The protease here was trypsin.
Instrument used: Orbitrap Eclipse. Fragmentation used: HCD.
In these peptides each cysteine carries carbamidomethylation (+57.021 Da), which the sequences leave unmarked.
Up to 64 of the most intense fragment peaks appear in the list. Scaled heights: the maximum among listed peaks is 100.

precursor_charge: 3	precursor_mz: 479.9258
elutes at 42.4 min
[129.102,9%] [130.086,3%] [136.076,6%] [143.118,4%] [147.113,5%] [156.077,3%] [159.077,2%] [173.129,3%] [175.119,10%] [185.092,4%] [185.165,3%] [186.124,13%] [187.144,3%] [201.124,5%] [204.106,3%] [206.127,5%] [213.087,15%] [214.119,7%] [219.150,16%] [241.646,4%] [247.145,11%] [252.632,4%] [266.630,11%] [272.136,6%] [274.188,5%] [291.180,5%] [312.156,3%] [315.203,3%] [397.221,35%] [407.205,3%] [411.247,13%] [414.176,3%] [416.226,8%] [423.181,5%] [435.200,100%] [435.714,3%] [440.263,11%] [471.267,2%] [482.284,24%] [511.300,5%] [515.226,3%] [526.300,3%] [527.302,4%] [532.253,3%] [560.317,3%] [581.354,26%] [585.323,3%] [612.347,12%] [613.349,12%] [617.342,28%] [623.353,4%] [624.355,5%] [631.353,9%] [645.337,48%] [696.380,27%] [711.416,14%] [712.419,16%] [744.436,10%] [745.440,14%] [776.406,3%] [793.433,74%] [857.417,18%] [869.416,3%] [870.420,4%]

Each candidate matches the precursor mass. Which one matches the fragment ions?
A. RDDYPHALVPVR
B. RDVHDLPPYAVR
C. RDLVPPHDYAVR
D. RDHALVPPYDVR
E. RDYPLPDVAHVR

E - RDYPLPDVAHVR. Matched b and y ions by option: 5 for A, 3 for B, 5 for C, 3 for D and 17 for E.

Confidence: 99%
Ion assignments:
- 136.076: Imm-Y
- 175.119: y1
- 185.092: int. PD-CO
- 206.127: y3++
- 213.087: int. PD
- 241.646: y4++
- 266.630: b4++
- 272.136: b2
- 274.188: y2
- 291.180: y5++
- 312.156: int. PDV
- 397.221: y7++
- 407.205: a3
- 411.247: y3
- 435.200: b3
- 482.284: y4
- 515.226: b4-NH3
- 532.253: b4
- 581.354: y5
- 617.342: a5
- 645.337: b5
- 696.380: y6
- 776.406: y7-NH3
- 793.433: y7
- 857.417: b7